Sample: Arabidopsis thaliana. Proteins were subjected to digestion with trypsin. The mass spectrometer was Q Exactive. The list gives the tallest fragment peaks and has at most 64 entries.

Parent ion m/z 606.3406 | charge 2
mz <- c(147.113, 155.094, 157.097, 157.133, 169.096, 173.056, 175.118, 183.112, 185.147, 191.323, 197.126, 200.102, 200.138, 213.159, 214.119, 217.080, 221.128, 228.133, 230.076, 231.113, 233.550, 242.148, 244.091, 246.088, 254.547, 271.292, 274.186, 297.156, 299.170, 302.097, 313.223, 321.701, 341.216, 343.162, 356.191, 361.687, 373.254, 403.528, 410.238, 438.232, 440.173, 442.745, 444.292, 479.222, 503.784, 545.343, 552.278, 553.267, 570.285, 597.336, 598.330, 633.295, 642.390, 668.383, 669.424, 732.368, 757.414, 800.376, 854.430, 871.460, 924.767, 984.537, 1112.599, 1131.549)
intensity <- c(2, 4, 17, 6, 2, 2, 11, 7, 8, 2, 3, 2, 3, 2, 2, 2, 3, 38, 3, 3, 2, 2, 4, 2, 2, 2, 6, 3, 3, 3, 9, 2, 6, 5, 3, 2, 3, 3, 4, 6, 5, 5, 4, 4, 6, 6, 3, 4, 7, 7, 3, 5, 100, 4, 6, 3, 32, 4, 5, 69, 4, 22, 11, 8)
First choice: VGALNDPTAVVR (confidence 99%)
Mass error: -0.3 ppm; Matched intensity: 74%; Cleavages seen: 11 of 11; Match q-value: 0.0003; Residues the ladder does not order: none
Ions assigned: 157.097 -> b2, 175.118 -> y1, 200.138 -> a3, 228.133 -> b3, 230.076 -> int(ND), 242.148 -> int(GAL), 274.186 -> y2, 299.170 -> int(ALN), 313.223 -> a4, 321.701 -> y6++, 341.216 -> b4, 343.162 -> int(LND), 356.191 -> int(GALN), 373.254 -> y3, 438.232 -> b5-NH3, 444.292 -> y4, 545.343 -> y5, 552.278 -> b6-H2O, 570.285 -> b6, 597.336 -> prec-H2O++, 642.390 -> y6, 757.414 -> y7, 854.430 -> y8-NH3, 871.460 -> y8, 984.537 -> y9, 1112.599 -> y11